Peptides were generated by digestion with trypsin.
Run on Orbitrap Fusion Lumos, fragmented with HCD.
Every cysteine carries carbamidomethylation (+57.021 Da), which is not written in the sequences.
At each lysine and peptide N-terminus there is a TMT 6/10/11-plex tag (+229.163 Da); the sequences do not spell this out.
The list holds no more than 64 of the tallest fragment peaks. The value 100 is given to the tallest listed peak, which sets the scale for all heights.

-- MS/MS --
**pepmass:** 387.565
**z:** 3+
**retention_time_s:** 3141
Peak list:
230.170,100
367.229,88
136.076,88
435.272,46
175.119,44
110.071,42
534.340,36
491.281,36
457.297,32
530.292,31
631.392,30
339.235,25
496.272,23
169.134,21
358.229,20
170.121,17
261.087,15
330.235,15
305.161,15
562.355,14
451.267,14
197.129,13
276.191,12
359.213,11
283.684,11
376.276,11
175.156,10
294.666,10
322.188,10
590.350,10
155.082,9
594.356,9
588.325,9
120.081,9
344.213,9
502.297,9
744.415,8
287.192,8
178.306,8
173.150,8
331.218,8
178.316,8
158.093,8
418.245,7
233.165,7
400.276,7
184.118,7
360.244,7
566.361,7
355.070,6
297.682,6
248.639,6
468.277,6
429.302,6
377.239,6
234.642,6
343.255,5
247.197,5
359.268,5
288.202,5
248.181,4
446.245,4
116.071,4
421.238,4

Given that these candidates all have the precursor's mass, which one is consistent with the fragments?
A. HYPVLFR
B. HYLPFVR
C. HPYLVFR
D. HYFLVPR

Result: A, HYPVLFR. b and y ions matched: 8 for A, 6 for B, 5 for C and 5 for D.

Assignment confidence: very strong, 99%
Peak annotations:
- intact tag, 230.170
- b1, 367.229
- Imm-Y, 136.076
- y3, 435.272
- y1, 175.119
- Imm-H, 110.071
- y4, 534.340
- b2, 530.292
- y5, 631.392
- a1, 339.235
- int. PV-CO, 169.134
- y2-NH3, 305.161
- int. PV, 197.129
- y2, 322.188
- Imm-F, 120.081
- a2, 502.297
- y1-NH3, 158.093
- y3-NH3, 418.245
- b1++, 184.118